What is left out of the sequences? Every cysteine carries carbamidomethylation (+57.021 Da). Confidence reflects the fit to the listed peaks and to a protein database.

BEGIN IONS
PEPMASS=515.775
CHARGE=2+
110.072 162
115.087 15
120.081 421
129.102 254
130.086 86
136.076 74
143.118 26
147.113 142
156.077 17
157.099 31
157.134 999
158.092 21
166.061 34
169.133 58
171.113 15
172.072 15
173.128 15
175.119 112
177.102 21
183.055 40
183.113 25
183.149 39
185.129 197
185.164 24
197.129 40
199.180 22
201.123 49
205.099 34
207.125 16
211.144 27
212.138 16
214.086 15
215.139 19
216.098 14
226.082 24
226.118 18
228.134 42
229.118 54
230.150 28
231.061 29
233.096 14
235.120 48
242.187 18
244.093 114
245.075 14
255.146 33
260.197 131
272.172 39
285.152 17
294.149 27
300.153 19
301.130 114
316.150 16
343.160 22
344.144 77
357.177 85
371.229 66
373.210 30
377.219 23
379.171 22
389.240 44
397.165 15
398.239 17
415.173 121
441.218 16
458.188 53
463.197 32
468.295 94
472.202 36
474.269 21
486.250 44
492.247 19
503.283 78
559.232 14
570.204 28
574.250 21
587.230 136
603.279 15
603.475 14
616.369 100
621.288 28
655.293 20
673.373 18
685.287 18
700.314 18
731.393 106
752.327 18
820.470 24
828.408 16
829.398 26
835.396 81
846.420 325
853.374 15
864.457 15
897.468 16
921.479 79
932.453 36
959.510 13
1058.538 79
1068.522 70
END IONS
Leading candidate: ALDDLNELK - high, 99%
Modified residues: none | Chemical formula: C44H75N11O17 | Backbone bonds with an ion: 8 of 8 | Organism: Spodoptera frugiperda
Fragment matches: y1-H2O at 129.102; y1-NH3 at 130.086; y1 at 147.113; a2 at 157.134; b2 at 185.129; y2-H2O at 242.187; y2 at 260.197; b3 at 300.153; internal DLN at 343.160; internal LDD at 344.144; internal LNE at 357.177; y3-H2O at 371.229; y3 at 389.240; internal DDLN at 458.188; internal DLNE at 472.202; y4 at 503.283; y5 at 616.369; y6 at 731.393; y7-H2O at 828.408; y7-NH3 at 829.398; y7 at 846.420; y8 at 959.510

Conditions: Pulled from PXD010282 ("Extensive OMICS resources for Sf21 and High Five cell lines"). Species in the dataset: Spodoptera frugiperda and Trichoplusia ni. Conditions of this sample: strain: Sf21; material: cells; extract: tryptic peptides, high pH reversed-phase prefractionated; method: MaxQuant Andromeda peak list, HCD FTMS. Cleavage enzyme: trypsin. Note that fragments of known charge are reported as if singly charged.